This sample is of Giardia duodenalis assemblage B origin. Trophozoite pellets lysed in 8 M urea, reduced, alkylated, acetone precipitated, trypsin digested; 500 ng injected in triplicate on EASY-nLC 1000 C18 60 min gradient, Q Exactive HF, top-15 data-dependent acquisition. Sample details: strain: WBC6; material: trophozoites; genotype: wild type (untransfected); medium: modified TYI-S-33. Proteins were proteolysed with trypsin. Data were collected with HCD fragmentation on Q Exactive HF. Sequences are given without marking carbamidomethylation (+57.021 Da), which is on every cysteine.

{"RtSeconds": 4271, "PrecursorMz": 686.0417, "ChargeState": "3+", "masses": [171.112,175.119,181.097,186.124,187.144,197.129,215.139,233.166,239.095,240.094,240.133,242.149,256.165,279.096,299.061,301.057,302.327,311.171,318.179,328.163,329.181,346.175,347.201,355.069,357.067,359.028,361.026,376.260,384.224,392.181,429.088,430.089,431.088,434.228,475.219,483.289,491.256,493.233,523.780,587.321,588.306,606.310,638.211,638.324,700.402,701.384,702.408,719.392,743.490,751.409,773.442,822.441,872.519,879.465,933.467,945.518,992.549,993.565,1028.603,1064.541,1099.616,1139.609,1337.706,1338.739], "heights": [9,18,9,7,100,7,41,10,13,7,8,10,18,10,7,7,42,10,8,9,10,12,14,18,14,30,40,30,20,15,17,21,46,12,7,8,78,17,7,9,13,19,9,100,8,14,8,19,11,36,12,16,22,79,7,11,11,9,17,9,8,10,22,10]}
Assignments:
175.119 y1 +R
347.201 y3 +TA
434.228 y4 +S
491.256 y5 +G
638.324 y6 +F
751.409 y7 +L
822.441 y8 +A
879.465 y9 +G
992.549 y10 +L
1139.609 y11 +F
1337.706 y13 +PT
215.139 b2 +TI
493.233 b4 +YD
606.310 b5 +I
719.392 b6 +I
773.442 y15-18^2
197.129 b2-18
475.219 b4-18
588.306 b5-18
701.384 b6-18
187.144 a2
171.112 LG internal
242.149 LGA internal
279.096 YD internal
318.179 FLG internal
328.163 PTF-18 internal
346.175 PTF internal
392.181 IYD internal
587.321 PTFLGA internal
Top candidate: TIYDIIPTFLGALFGSTAR
Est. probability: 99%
Modifications: none; Chemical formula: C97H150N22O27; Calculated monoisotopic mass: 2055.1041 Da; Precursor mass error: -0.4 ppm